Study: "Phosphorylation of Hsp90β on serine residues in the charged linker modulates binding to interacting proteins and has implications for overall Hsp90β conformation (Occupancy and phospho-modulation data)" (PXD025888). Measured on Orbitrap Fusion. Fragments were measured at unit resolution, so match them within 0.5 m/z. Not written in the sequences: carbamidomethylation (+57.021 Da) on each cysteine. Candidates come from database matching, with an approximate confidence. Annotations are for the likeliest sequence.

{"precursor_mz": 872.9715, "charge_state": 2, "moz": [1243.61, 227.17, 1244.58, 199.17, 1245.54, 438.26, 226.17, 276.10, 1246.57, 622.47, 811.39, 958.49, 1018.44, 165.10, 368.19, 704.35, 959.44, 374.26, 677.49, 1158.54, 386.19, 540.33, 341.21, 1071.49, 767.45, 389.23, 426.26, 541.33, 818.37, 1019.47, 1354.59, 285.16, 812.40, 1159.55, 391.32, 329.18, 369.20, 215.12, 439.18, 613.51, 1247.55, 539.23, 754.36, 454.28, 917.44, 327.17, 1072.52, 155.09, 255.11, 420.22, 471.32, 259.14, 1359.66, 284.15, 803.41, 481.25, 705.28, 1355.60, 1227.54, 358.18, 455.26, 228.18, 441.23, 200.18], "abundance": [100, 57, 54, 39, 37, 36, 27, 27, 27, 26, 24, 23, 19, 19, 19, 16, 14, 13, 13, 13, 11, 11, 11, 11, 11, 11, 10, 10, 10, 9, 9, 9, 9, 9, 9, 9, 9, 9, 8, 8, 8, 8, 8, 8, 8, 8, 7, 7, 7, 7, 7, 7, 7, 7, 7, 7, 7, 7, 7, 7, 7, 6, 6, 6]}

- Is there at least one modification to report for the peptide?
  Yes (a heavy SILAC label on K15).

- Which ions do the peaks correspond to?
  155.09 = y1, 226.17 = y2, 426.26 = y4, 541.33 = y5, 704.35 = y6, 803.41 = y7, 917.44 = y8, 1018.44 = y9, 1243.61 = y11, 622.47 = y11^2, 227.17 = b2, 374.26 = b3, 613.51 = y11-18^2, 1354.59 = y12-17, 677.49 = y12-18^2, 811.39 = b7-17, 199.17 = a2, 705.28 = y6 iso1, 812.40 = b7-17 iso1, 1019.47 = y9 iso1, 1244.58 = y11 iso1, 1355.60 = y12-17 iso1

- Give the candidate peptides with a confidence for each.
  ILFQPQTNVYDSLAK(+8) (0.99)

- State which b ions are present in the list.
  b2 and b3.

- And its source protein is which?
  Protein transport protein Sec24D (SEC24D, O94855), residues 609 to 623.

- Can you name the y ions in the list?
  y1, y2, y4, y5, y6, y7, y8, y9 and y11.